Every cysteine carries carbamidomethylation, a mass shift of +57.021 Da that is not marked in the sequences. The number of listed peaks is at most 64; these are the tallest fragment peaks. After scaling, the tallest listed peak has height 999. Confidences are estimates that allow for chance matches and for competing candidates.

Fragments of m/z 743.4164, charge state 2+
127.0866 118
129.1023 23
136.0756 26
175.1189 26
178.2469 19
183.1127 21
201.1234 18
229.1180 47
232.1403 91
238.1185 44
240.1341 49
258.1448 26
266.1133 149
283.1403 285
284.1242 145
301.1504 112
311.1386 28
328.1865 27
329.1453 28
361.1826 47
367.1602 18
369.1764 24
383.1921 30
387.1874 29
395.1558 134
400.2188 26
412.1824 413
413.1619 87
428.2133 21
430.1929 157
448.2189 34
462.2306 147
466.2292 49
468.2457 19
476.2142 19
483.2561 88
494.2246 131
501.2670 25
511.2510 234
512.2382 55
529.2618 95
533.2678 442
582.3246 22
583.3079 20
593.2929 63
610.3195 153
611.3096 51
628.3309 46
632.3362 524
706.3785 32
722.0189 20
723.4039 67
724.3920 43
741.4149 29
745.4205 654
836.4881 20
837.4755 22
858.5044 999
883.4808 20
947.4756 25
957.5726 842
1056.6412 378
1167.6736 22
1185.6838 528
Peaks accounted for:
| m/z | ion |
|---|---|
| 175.1189 | y1 |
| 232.1403 | y2 |
| 361.1826 | y3 |
| 462.2306 | y4 |
| 533.2678 | y5 |
| 632.3362 | y6 |
| 745.4205 | y7 |
| 858.5044 | y8 |
| 957.5726 | y9 |
| 1056.6412 | y10 |
| 1185.6838 | y11 |
| 301.1504 | b2 |
| 430.1929 | b3 |
| 529.2618 | b4 |
| 628.3309 | b5 |
| 741.4149 | b6 |
| 1167.6736 | y11-H2O |
| 283.1403 | b2-H2O |
| 284.1242 | b2-NH3 |
| 412.1824 | b3-H2O |
| 413.1619 | b3-NH3 |
| 511.2510 | b4-H2O |
| 512.2382 | b4-NH3 |
| 610.3195 | b5-H2O |
| 611.3096 | b5-NH3 |
| 723.4039 | b6-H2O |
| 724.3920 | b6-NH3 |
| 836.4881 | b7-H2O |
| 837.4755 | b7-NH3 |
| 501.2670 | a4 |
| 201.1234 | int EV-CO |
| 229.1180 | int EV |
| 328.1865 | int EVV |
| 400.2188 | int K[Carbamyl]EV |
Rank 1: EK[Carbamyl]EVVLLVATEGR
P(correct): 0.90
Mods: carbamylation on K2
Elemental formula: C64H112N18O22
Monoisotopic mass: 1484.8199 Da
Intensity explained: 84%
Neutral mass: 1484.818 Da

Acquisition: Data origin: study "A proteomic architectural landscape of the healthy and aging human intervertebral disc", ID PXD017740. Taxonomy: Homo sapiens. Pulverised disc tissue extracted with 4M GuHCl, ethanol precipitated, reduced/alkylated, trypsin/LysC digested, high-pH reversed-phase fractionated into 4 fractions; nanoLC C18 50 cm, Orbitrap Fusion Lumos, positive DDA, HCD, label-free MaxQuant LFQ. Recorded for this sample: material: intervertebral disc; extract: 4M guanidine hydrochloride extract, tryptic peptides; fraction: high pH reversed-phase fraction 2. The protease here was trypsin. Spectra from Orbitrap Fusion Lumos, fragmentation method HCD.